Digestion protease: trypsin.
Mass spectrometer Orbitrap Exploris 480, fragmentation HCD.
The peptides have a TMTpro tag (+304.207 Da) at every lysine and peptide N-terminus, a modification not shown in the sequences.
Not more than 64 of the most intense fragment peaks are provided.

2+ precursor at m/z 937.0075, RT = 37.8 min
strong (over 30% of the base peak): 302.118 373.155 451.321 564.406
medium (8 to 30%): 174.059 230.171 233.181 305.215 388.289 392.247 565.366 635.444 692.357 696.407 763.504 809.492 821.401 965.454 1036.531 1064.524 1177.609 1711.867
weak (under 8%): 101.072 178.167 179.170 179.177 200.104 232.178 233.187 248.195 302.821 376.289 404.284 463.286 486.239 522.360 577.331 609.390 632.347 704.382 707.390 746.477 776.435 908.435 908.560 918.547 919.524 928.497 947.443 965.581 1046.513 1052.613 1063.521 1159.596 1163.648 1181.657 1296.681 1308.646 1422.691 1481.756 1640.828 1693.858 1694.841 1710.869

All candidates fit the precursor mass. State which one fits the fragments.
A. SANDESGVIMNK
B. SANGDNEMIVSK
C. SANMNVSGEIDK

A
Matches among the b and y ions: 21 for A, 7 for B and 7 for C.

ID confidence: 99%
Labelled peaks:
451.321 → y1
1064.524 → b8
305.215 → tag ion
696.407 → y3
692.357 → b4
965.454 → b7
1177.609 → b9
565.366 → y2
809.492 → y4
1036.531 → a8
392.247 → b1
821.401 → b5
1052.613 → y7
908.435 → b6
1308.646 → b10
463.286 → b2
965.581 → y6
1181.657 → y8
1422.691 → b11
908.560 → y5
577.331 → b3
1163.648 → y8-H2O
947.443 → b7-H2O
1046.513 → b8-H2O
1296.681 → y9
1159.596 → b9-H2O
1481.756 → y11
928.497 → parent-NH3^2+